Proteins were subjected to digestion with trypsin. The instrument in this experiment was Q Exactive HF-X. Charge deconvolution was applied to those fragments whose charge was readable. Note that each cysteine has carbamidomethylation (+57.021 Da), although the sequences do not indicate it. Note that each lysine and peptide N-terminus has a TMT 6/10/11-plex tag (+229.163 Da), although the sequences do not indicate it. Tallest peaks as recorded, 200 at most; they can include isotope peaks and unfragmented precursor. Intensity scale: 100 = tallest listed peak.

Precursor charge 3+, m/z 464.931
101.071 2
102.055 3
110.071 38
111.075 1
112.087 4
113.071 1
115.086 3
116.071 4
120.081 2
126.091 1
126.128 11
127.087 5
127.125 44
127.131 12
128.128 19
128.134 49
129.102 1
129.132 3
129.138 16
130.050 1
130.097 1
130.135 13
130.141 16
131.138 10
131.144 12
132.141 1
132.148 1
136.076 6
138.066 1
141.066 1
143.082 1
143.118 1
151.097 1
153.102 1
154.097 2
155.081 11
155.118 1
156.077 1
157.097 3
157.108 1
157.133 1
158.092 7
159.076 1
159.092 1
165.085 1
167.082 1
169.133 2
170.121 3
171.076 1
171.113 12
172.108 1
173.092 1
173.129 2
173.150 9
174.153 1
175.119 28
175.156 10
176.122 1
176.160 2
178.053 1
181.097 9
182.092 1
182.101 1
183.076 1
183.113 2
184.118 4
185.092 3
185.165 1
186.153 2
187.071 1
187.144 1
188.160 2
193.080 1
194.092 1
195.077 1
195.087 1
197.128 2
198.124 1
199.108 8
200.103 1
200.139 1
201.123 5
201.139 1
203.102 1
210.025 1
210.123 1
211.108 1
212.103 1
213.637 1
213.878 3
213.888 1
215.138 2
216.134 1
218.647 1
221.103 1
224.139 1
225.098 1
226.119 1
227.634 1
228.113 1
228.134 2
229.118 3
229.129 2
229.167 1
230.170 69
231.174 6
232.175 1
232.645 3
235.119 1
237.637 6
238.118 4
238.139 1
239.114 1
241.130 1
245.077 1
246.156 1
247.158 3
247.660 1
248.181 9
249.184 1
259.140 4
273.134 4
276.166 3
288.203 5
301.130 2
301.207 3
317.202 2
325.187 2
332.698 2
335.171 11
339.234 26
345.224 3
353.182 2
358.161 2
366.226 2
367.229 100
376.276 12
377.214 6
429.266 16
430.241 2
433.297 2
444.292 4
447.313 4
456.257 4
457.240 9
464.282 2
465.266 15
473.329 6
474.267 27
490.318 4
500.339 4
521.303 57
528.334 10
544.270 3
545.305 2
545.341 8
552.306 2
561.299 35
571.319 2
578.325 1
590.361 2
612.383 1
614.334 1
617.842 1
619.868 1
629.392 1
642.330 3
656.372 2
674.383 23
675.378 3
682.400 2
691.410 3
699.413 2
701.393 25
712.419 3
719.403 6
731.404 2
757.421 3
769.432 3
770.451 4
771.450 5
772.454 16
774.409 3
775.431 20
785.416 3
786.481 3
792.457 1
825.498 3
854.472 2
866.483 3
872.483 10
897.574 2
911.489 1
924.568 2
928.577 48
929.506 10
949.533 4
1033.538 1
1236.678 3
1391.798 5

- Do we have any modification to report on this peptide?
  No, there is none to report.

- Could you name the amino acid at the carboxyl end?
  R, that is, arginine.

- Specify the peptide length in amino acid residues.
  Residue count: 11.

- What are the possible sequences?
  HPGPTLSPTTR (confidence 99%)

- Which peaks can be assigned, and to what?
  Imm-H: 110.071
Imm-H iso1: 111.075
Imm-R-NH3: 112.087
tag reporter: 126.128
internal PG-CO: 127.087
tag reporter: 127.125
tag reporter: 127.131
tag reporter: 128.128
tag reporter: 128.134
tag reporter: 129.132
tag reporter: 129.138
tag reporter: 130.135
tag reporter: 130.141
tag reporter: 131.138
tag reporter: 131.144
tag reporter iso1: 132.141
tag reporter iso1: 132.148
internal PG: 155.081
internal SP-CO: 157.097
y1-H2O: 157.108
y1-NH3: 158.092
internal SP-H2O: 167.082
internal PT-CO: 171.113
internal LS-CO: 173.129
y1: 175.119
y1 iso1: 176.122
internal PT-H2O: 181.097
internal PT-H2O iso1: 182.101
internal LS-H2O: 183.113
b1++: 184.118
internal SP: 185.092
internal TL-CO: 187.144
internal TL-H2O: 197.128
internal PT: 199.108
internal LS: 201.123
internal TT: 203.102
internal TL: 215.138
tag ion: 230.170
tag ion iso1: 231.174
tag ion iso2: 232.175
b2++: 232.645
y4++: 237.637
y4++ iso1: 238.139
y2-NH3: 259.140
y2: 276.166
a1: 339.234
internal PGPT: 353.182
b1: 367.229
y3: 377.214
y4-H2O: 456.257
y4-NH3: 457.240
y4: 474.267
b3: 521.303
y5-NH3: 544.270
y5: 561.299
y6-H2O: 656.372
y6: 674.383
a5: 691.410
b5-H2O: 701.393
b5: 719.403
y7-H2O: 757.421
y7: 775.431
y8-H2O: 854.472
y8: 872.483
y9-H2O: 911.489
y9: 929.506

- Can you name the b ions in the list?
  b1, b2, b3 and b5.

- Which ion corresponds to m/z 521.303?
  The identity of the m/z 521.303 peak is b3: the first 3 residues (HPG), charge 1+.